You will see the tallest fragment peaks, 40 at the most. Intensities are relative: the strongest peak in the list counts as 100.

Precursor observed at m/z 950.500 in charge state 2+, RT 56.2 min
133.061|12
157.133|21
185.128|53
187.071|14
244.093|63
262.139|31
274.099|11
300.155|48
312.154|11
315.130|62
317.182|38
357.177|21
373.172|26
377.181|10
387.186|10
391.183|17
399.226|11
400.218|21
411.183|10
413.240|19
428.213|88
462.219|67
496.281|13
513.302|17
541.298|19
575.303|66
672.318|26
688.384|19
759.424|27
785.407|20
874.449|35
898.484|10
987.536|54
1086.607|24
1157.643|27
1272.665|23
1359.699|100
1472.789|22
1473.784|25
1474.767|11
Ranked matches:
1) IADQISDAVLDAIIAEDK (confidence 99%)
Modifications: none
Formula: C82H138N20O31
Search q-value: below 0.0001
Order not shown by the fragments: I1-A2, D17-K18
Marked peaks:
ion	m/z
y2	262.139
y3	391.183
y4	462.219
y5	575.303
y6	688.384
y7	759.424
y8	874.449
y9	987.536
y10	1086.607
y11	1157.643
y12	1272.665
y13	1359.699
y14	1472.789
b2	185.128
b3	300.155
b4	428.213
b5	541.298
y3-H2O	373.172
b4-NH3	411.183
a2	157.133
a4	400.218
a5	513.302
int AD	187.071
int DQ	244.093
int ADQ	315.130
int DQI	357.177
int ISDA	387.186
int DAVL	399.226
int LDAI	413.240
y14 iso1	1473.784

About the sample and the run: Proteins were proteolysed with trypsin. MS/MS acquired on Q Exactive.